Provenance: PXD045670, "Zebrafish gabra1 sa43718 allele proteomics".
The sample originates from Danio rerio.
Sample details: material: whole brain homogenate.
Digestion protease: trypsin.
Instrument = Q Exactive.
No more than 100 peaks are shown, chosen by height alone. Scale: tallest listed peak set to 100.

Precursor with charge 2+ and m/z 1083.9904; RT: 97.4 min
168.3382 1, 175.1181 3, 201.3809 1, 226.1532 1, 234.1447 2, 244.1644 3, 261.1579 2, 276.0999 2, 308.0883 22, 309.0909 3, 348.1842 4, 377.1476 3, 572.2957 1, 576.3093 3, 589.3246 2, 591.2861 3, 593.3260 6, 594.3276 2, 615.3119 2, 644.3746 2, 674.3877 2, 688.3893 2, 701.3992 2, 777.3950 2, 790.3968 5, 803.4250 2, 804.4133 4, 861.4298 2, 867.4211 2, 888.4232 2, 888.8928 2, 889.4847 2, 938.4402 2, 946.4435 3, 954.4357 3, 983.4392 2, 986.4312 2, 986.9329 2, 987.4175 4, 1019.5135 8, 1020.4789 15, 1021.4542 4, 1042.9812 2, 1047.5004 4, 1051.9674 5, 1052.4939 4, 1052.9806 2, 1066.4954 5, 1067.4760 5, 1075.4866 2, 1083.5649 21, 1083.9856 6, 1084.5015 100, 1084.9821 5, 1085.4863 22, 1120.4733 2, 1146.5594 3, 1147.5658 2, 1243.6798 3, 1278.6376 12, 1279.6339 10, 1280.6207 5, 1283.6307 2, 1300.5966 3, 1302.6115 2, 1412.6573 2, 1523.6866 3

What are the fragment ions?
| m/z | ion |
|---|---|
| 234.1447 | y2 +SK |
| 348.1842 | y3 +N |
| 589.3246 | y5 +QL |
| 804.4133 | y7 +SQ |
| 1047.5004 | y9 +NE |
| 1146.5594 | y10 +V |
| 1283.6307 | y11 +H |
| 1412.6573 | y12 +E |
| 946.4435 | y16++ |
| 276.0999 | b2 +M(+15.99)Q |
| 377.1476 | b3 +T |
| 1120.4733 | b9 |
| 572.2957 | y5-NH3 |
| 1523.6866 | y13-NH3 |
| 1075.4866 | precursor-NH3++ |
| 1083.9856 | precursor++ |
| 1147.5658 | y10 isotope |

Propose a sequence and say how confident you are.
M(+15.99)QTSYQEHVNESQQLNSK, confident